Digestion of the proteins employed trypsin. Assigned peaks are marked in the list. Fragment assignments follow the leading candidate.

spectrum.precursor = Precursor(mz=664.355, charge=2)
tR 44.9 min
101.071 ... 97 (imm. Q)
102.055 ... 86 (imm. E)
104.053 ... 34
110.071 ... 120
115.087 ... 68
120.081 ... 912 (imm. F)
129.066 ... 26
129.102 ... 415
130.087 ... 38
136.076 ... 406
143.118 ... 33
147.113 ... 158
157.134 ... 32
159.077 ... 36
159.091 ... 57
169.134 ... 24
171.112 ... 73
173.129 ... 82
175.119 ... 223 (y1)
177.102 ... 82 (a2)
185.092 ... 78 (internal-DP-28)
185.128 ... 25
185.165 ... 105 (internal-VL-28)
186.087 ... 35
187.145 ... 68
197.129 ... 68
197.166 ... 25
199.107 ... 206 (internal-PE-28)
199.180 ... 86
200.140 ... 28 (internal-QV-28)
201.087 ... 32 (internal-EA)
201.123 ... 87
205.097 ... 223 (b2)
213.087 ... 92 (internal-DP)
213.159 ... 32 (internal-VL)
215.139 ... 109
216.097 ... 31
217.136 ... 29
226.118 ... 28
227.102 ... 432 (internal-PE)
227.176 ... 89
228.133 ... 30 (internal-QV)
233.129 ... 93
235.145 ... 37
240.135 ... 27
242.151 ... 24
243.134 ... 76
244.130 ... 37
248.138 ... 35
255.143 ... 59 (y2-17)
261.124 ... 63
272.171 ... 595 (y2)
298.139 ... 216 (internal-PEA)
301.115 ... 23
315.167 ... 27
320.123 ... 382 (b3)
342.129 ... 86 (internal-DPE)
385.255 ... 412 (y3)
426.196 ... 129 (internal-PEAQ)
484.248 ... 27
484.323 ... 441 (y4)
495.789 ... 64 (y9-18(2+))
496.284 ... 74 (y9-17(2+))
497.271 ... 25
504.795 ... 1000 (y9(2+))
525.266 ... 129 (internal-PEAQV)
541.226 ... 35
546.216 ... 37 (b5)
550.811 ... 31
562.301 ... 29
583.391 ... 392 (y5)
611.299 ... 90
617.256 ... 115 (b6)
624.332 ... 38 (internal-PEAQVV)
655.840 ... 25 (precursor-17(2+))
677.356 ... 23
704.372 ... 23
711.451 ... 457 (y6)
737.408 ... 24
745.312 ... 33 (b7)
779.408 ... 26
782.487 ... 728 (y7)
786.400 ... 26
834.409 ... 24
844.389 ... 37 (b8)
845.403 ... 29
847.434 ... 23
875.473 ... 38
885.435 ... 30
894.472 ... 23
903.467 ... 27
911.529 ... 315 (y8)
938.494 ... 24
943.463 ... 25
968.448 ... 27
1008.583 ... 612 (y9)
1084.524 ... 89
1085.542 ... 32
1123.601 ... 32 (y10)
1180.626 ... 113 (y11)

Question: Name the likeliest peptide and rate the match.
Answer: FGDPEAQVVLPR - firm, 99%

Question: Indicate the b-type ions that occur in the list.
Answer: b2, b3, b5, b6, b7 and b8.

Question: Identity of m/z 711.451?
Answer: m/z 711.451, ion y6, the last 6 residues (QVVLPR), charge 1+.

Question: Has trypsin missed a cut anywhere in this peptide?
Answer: The peptide contains none.

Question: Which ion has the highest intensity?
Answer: Peak at m/z 504.795, assigned y9(2+): the last 9 residues (PEAQVVLPR), charge 2+.